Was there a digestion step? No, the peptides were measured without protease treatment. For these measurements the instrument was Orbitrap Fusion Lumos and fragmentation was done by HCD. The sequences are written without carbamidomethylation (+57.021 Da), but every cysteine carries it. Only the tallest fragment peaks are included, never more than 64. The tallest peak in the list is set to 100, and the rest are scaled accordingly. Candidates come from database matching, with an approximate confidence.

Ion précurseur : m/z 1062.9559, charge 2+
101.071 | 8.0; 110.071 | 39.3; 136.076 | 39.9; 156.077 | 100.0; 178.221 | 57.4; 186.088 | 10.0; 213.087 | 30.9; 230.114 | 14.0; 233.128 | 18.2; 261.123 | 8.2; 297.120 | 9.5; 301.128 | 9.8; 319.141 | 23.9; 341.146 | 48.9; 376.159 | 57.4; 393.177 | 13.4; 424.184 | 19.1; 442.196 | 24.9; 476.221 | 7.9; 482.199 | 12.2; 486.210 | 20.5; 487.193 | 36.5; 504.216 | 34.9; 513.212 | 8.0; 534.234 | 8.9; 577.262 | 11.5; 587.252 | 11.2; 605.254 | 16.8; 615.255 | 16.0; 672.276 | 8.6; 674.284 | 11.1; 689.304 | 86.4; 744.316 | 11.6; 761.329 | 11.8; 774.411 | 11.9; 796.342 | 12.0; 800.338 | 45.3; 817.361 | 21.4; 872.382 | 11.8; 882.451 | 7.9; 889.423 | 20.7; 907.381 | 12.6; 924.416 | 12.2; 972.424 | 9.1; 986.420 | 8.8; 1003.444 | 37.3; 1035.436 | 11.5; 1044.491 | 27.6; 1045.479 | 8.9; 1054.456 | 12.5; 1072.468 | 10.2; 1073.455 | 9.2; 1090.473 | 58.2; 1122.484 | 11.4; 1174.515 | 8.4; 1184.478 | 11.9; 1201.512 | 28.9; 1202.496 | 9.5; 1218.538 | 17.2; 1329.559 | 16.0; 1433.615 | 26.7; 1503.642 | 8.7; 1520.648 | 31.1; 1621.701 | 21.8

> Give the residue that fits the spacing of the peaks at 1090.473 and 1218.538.
The residue matching the gap of 128.065 is glutamine (Q), residue mass 128.059.

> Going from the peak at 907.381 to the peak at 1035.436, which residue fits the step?
A gap of 128.055 fits glutamine (Q), residue mass 128.059.

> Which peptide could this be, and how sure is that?
* YPDQTSSQQSWQGQQGYH: firm

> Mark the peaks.
- y1, 156.077
- y2, 319.141
- y3, 376.159
- y6, 689.304
- y7, 817.361
- y8, 1003.444
- y9, 1090.473
- y10, 1218.538
- y12, 1433.615
- y13, 1520.648
- b2, 261.123
- b4, 504.216
- b5, 605.254
- b8, 907.381
- b9, 1035.436
- b10, 1122.484
- b14, 1621.701
- y2-18, 301.128
- y4-18, 486.210
- y4-17, 487.193
- y5-17, 615.255
- y6-17, 672.276
- y7-17, 800.338
- y8-17, 986.420
- y9-18, 1072.468
- y9-17, 1073.455
- y10-17, 1201.512
- y11-17, 1329.559
- y13-17, 1503.642
- y17-18^2+, 972.424
- b5-18, 587.252
- b6-18, 674.284
- a2, 233.128
- a5, 577.262
- p-17^2+, 1054.456
- internal QG, 186.088
- internal PD, 213.087
- internal QT, 230.114
- internal PDQ, 341.146
- internal PDQT, 442.196
- imm. Q, 101.071
- imm. H, 110.071
- imm. Y, 136.076